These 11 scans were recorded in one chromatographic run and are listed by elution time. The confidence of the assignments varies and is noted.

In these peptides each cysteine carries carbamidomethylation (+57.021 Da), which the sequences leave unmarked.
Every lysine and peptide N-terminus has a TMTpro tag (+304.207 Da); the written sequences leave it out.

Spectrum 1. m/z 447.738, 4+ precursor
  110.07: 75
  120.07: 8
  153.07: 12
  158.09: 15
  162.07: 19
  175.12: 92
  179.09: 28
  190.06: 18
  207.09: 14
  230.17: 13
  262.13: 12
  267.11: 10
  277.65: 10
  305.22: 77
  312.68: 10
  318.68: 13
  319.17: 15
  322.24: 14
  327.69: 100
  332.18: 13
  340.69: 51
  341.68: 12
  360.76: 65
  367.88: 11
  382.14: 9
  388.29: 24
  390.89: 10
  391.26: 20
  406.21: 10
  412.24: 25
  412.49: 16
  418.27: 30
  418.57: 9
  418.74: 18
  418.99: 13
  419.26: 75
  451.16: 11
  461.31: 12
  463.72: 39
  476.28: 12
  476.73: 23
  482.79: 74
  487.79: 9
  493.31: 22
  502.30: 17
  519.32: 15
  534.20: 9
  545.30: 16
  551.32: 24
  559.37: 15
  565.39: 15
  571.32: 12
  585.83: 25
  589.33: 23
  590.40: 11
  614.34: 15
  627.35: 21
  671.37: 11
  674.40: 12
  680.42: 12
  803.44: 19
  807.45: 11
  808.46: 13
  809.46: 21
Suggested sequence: NTS[Phospho]HEDIKR - 65%; NT[Phospho]SHEDIKR - 35%
The peaks do not settle the modification site.
From protein: Protein SEY1 homolog (SEY1, Q8ILT5)
Assigned peaks (first sequence): y1 175.12, tag ion 305.22, b1 419.26, immonium H 110.07, y5 2+ 482.79, y3 2+ 360.76, y4 2+ 418.27, y7-H3PO4 2+ 585.83, y6 2+ 551.32, b3-H3PO4 589.33, a1 391.26, b2-H2O 502.30, y1-NH3 158.09, y6 3+ 367.88, y2-NH3 590.40, int. HED 382.14

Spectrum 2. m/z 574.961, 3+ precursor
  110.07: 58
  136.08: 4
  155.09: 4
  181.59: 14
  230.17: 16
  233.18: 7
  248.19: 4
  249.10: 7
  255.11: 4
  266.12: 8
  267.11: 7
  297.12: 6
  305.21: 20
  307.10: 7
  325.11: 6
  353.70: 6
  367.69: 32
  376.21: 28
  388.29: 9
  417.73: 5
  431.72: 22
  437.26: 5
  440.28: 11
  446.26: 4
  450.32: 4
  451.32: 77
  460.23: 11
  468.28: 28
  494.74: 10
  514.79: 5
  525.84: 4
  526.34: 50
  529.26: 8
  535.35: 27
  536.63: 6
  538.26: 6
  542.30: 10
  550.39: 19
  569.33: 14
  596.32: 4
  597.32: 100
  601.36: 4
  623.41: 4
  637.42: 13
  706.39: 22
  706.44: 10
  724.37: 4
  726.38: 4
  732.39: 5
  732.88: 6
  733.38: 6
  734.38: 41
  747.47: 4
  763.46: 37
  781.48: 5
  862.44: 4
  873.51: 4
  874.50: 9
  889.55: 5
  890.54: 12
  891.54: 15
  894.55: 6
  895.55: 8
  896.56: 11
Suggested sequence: YEHQGS[Phospho]SVK - 99%
Elemental formula: C60[13C]14H118N15[15N]4O25P; From protein: Ubiquitin carboxyl-terminal hydrolase 1, putative (PF3D7_0104300, Q8I296)
Assigned peaks: b2 597.32, y1 451.32, immonium H 110.07, b3 734.38, y5-H3PO4 763.46, b3 2+ 367.69, b1 468.28, b4 2+ 431.72, a3 706.39, tag ion 305.21, y2 550.39, a2 569.33, y3 637.42, b5 2+ 460.23, a1 440.28, b6-H3PO4 2+ 494.74, precursor-H3PO4 3+ 542.30, y4-H3PO4 706.44, int. HQ 266.12, int. EH-H2O 249.10, int. EH 267.11, b7-H3PO4 2+ 538.26, y7-H3PO4 2+ 514.79, immonium Y 136.08, y6-H3PO4 2+ 446.26, b4 862.44

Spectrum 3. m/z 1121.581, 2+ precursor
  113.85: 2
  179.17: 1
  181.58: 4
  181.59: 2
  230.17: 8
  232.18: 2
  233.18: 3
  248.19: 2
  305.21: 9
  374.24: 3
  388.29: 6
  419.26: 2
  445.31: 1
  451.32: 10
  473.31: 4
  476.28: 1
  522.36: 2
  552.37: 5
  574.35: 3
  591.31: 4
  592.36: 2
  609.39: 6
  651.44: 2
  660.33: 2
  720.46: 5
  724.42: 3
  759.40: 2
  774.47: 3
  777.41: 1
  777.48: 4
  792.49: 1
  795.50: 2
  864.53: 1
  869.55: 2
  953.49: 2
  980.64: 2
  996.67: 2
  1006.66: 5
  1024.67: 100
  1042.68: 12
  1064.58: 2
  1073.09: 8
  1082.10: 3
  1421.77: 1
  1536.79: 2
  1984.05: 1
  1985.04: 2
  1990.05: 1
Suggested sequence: NGDS[Phospho]VKNDDSAK - 90%
Elemental formula: C72[13C]21H156N19[15N]6O35P; From protein: Probable cytosolic iron-sulfur protein assembly protein CIAO1 homolog (PF3D7_1209400, Q8I5V5)
Assigned peaks: y1 451.32, tag ion 305.21, y3 609.39, b3 591.31, y4 724.42, y6 953.49, b1 419.26, y2 522.36, b5-H3PO4 759.40, y3-NH3 592.36, b4-H3PO4 660.33, b2 476.28

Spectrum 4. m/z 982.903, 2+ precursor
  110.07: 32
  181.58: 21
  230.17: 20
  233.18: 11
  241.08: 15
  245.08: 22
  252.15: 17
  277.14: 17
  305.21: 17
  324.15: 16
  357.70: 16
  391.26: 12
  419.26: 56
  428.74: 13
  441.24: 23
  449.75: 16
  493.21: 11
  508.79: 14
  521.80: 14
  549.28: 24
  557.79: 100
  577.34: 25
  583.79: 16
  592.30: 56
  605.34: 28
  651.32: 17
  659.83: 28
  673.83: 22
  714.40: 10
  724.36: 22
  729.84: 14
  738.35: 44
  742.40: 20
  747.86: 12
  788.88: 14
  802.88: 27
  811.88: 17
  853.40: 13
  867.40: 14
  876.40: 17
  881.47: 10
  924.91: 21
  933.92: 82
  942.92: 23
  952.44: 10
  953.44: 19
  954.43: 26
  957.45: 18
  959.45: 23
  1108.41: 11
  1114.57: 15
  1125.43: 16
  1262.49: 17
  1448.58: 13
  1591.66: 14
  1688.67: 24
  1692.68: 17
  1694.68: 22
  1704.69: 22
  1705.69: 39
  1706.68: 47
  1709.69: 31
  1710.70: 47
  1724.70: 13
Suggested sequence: NWHRTDS[Phospho]YEEED - 99%
Elemental formula: C74[13C]7H115N20[15N]2O33P; From protein: Dynamin-like protein, putative (PF3D7_1218500, Q8I5M3)
Assigned peaks: b6 2+ 557.79, precursor-H3PO4 2+ 933.92, b7-H3PO4 2+ 592.30, b1 419.26, b9-H3PO4 2+ 738.35, immonium H 110.07, b2 605.34, b10-H3PO4 2+ 802.88, a2 577.34, b6-NH3 2+ 549.28, b8-H3PO4 2+ 673.83, y2-H2O 245.08, b3 742.40, tag ion 305.21, y10-H3PO4 1262.49, y9-H3PO4 1125.43, int. WH 324.15, b6 1114.57, b11-H3PO4 2+ 867.40, y11-H3PO4 1448.58, a1 391.26, b4-NH3 881.47, a3 714.40

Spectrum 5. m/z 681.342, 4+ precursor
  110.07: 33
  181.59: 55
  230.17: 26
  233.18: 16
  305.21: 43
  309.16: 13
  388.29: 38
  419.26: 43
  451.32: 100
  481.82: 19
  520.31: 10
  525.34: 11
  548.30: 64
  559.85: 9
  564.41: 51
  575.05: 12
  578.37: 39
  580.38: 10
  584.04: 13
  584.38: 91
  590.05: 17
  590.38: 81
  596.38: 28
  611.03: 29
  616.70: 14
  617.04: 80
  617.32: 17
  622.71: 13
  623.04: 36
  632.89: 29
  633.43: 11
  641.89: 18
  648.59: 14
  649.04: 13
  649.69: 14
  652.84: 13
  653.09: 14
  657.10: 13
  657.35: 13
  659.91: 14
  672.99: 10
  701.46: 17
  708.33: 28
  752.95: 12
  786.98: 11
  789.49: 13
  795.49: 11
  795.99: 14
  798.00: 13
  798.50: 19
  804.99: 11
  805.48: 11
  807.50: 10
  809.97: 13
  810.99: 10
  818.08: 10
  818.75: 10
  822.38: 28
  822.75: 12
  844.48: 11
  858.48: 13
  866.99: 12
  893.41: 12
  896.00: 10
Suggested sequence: NECNANNGS[Phospho]DKEHLK - 99%
Elemental formula: C91[13C]21H184N27[15N]6O40PS; From protein: AP2/ERF domain-containing protein PFD0985w (PFD0985w, Q8I1N6)
Assigned peaks: y1 451.32, b2 548.30, y2 564.41, tag ion 305.21, b1 419.26, immonium H 110.07, b4 822.38, b3 708.33, y3 701.46, b5 893.41, a2 520.31

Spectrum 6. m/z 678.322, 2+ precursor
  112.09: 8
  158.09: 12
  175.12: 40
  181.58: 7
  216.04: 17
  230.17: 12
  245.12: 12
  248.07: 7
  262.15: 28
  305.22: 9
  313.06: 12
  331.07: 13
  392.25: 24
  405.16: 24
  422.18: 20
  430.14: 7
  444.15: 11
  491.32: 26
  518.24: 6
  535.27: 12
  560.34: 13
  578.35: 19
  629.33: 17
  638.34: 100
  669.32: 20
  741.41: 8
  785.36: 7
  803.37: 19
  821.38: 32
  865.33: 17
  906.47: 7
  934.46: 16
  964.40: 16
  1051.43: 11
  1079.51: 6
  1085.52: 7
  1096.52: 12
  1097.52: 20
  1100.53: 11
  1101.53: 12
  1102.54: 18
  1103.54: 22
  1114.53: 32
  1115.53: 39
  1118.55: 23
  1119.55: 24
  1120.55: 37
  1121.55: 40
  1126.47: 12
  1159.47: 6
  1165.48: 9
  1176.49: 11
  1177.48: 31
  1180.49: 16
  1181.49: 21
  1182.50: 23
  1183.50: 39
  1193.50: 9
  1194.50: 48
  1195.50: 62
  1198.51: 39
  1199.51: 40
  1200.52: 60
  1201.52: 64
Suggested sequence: SVSY[Phospho]ICSR - 99%
Elemental formula: C48[13C]7H92N13[15N]2O20PS; From protein: Glycogen synthase kinase 3 (PF3D7_0312400, O77344)
Assigned peaks: y1 175.12, b4 821.38, y2 262.15, b2 491.32, y3-NH3 405.16, b1 392.25, y3 422.18, precursor-H2O 2+ 669.32, b3 578.35, b4-H2O 803.37, precursor-H3PO4 2+ 629.33, y6 865.33, immonium Y(ph) 216.04, y7 964.40, b5 934.46, b3-H2O 560.34, y1-NH3 158.09, y2-NH3 245.12, y4 535.27, int. SY[Phospho]I 444.15, tag ion 305.22, immonium R-NH3 112.09, a5 906.47, int. VSY[Phospho] 430.14, y4-NH3 518.24

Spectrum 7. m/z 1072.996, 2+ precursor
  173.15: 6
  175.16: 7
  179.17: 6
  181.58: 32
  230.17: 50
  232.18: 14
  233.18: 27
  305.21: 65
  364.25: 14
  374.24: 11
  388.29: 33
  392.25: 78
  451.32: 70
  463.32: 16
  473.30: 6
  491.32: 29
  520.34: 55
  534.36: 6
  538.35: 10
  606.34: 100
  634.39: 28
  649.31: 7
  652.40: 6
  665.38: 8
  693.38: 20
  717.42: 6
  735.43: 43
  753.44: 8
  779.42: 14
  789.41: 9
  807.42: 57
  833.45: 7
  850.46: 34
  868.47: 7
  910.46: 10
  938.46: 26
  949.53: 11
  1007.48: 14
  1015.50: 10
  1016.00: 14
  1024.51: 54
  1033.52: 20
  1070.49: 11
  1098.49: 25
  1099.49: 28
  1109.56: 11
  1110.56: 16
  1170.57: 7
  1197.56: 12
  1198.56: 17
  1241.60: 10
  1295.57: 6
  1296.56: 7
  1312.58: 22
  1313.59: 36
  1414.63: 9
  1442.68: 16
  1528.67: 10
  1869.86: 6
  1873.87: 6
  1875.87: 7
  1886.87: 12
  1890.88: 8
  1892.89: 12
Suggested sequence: SVDSNMCVDT[Phospho]NSK - 55%; SVDSNMCVDTNS[Phospho]K - 40%
The peaks do not settle the modification site.
From protein: Uncharacterized protein (PF3D7_0924400, Q8I2R3)
Assigned peaks (first sequence): b3 606.34, b1 392.25, y1 451.32, tag ion 305.21, b5 807.42, y2-H2O 520.34, y4-H3PO4 735.43, y5-H3PO4 850.46, b2 491.32, y3-H2O 634.39, b7 isotope 1099.49, b6 938.46, b7 1098.49, b9 1312.58, b4 693.38, b8 isotope 1198.56, a2 463.32, a5 779.42, a1 364.25, b8 1197.56, y7-H3PO4 1109.56, a7 1070.49, y6-H3PO4 949.53, y2 538.35, a6 910.46, b5-H2O 789.41, a4 665.38, b9-NH3 isotope 1296.56, b2-H2O 473.30, b9-NH3 1295.57, y3 652.40

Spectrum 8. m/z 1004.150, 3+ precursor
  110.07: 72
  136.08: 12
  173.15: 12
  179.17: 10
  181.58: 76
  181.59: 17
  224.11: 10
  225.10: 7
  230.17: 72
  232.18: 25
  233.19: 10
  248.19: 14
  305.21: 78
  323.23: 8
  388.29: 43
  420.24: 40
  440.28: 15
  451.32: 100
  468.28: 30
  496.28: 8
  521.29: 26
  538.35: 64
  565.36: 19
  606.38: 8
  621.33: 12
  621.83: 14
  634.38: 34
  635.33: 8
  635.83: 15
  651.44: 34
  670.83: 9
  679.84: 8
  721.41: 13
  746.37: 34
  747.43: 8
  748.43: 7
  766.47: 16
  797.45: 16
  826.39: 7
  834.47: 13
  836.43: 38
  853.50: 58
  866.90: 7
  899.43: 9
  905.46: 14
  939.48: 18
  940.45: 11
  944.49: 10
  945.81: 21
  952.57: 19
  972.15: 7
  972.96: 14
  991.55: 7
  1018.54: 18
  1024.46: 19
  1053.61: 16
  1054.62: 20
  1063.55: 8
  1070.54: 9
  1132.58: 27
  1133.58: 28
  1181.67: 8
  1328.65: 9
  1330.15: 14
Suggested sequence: DTLSDS[Phospho]LNHSM[Oxidation]NNQTVSDISK - 98%
Elemental formula: C108[13C]14H203N30[15N]4O49PS; From protein: TOM1-like protein, putative (PF3D7_1307700, Q8IEN8)
Assigned peaks: y1 451.32, tag ion 305.21, immonium H 110.07, y2 538.35, y5 853.50, b1 420.24, b5 836.43, y3 651.44, b3 634.38, b8-H3PO4 isotope 1133.58, b8-H3PO4 1132.58, b2 521.29, y7 isotope 1054.62, y6 952.57, b7-H3PO4 1018.54, y7 1053.61, y4 766.47, b6-H3PO4 905.46, b4 721.41, a3 606.38, y8 1181.67, int. HS 225.10

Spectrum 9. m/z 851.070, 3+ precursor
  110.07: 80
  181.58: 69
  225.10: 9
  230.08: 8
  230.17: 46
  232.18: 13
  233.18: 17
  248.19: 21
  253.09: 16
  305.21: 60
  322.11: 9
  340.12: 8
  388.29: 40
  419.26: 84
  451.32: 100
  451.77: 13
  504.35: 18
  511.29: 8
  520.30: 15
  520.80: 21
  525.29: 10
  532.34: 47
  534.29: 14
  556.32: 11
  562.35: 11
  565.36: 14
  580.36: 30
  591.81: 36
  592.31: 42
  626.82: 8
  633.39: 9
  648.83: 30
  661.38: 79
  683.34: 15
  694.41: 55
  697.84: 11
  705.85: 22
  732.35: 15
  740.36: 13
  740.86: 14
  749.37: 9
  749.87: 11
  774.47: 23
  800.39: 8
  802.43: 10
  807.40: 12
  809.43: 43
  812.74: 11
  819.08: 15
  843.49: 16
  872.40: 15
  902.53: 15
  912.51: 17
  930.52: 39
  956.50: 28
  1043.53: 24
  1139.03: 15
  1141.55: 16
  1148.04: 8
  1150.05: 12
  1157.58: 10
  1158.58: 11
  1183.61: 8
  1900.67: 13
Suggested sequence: NIELS[Phospho]SHDNNSFDNEK - 80%; NIELSS[Phospho]HDNNSFDNEK - 15%
The peaks do not settle the modification site.
From protein: Uncharacterized protein (PF3D7_1021700, Q8IJI6)
Assigned peaks (first sequence): y1 451.32, b1 419.26, immonium H 110.07, b3 661.38, tag ion 305.21, y3 694.41, b2 532.34, y4 809.43, b8-H3PO4 2+ isotope 592.31, b6-H3PO4 930.52, b8-H3PO4 2+ 591.81, b9-H3PO4 2+ 648.83, y2 580.36, y5 956.50, y6 1043.53, b4 774.47, b10-H3PO4 2+ 705.85, a2 504.35, int. HD 253.09, b5-H3PO4 843.49, b7-H3PO4 2+ 534.29, y7 isotope 1158.58, y2-H2O 562.35, b11-H3PO4 2+ isotope 749.87, y7 1157.58, int. SHD-H2O 322.11, b11-H3PO4 2+ 749.37, int. SH 225.10, a3 633.39, int. SHD 340.12, int. DN 230.08

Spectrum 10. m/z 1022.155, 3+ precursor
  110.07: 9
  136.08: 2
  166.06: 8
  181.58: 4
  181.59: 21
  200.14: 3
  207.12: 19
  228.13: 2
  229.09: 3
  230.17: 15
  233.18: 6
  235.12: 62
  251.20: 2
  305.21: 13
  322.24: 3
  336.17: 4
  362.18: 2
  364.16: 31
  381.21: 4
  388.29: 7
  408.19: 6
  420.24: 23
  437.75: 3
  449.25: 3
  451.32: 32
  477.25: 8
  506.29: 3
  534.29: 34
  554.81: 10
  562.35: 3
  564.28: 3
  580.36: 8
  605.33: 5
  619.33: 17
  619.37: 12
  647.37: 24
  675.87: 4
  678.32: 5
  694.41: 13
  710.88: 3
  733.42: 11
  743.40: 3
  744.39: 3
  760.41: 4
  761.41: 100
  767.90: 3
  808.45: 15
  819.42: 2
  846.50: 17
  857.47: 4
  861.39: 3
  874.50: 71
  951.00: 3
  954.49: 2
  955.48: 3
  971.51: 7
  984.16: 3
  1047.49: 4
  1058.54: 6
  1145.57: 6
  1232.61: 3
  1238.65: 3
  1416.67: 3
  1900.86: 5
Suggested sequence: DNINIPHEISNS[Phospho]NSSSYNNEK - 50%; DNINIPHEIS[Phospho]NSNSSSYNNEK - 45%
The peaks do not settle the modification site.
From protein: Protein phosphatase PPM4, putative (PF3D7_1249300, Q8I4U1)
Assigned peaks (first sequence): b4 761.41, b5 874.50, int. PH 235.12, b2 534.29, y1 451.32, int. PHE 364.16, b3 647.37, b1 420.24, int. PH-CO 207.12, a5 846.50, b8 2+ 619.33, y4 808.45, tag ion 305.21, y3 694.41, a3 619.37, a4 733.42, b7 2+ 554.81, immonium H 110.07, y2 580.36, int. IPHE 477.25, y5 971.51, y6 1058.54, y7 1145.57, int. PHEISN 678.32, b9 2+ 675.87, b5-NH3 857.47, a2 506.29, y8 1232.61, int. NI-CO 200.14, y2-H2O 562.35, int. PHEIS 564.28, b11-NH3 2+ 767.90, b4-NH3 744.39, b4-H2O 743.40, int. NN 229.09, immonium Y 136.08, y5-NH3 954.49, int. NI 228.13

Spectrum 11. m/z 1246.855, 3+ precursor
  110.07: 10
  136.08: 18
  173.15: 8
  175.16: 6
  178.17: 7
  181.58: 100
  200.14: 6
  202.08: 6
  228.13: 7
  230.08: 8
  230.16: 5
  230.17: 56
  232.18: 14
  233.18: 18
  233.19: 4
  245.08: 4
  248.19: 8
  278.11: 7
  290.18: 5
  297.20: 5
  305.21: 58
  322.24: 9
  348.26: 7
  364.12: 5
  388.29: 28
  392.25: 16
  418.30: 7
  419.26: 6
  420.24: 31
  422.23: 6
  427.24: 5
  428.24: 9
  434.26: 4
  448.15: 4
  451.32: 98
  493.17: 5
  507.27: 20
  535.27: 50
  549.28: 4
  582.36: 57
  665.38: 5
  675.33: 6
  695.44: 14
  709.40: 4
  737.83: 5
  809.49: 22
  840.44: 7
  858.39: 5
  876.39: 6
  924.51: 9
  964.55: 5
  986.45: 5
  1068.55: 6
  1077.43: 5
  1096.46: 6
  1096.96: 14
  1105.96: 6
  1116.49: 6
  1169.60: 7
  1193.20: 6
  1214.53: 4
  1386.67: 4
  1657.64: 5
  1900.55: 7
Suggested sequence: DDMGS[Phospho]NQESRDYNYYDENSM[Oxidation]DNIMK - 35%; DDM[Oxidation]GS[Phospho]NQESRDYNYYDENSMDNIMK - 35%; DDM[Oxidation]GSNQESRDYNYYDENS[Phospho]MDNIMK - 5%; something unlisted - 25%
The peaks do not settle the modification site.
Assigned peaks (first sequence): y1 451.32, tag ion 305.21, y2 582.36, b2 535.27, b1 420.24, y4 809.49, a2 507.27, immonium Y 136.08, a1 392.25, y3 695.44, y5 924.51

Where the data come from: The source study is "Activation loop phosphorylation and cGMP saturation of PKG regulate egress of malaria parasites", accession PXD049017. The biological source of the sample is Plasmodium falciparum 3D7. Sample details: strain: 3D7; material: schizonts; treatment: compound 2 for 2 h then washout for 15 min; extract: phosphopeptides (SMOAC TiO2 and Fe-NTA), high pH reversed-phase fraction; tmt mix: PKG-GFP control, pkg T695A and pkg T695E lines (rapamycin treated), 3 biological x 2 technical replicates; fraction: 4. enzyme=trypsin. These are HCD spectra acquired on Orbitrap Eclipse.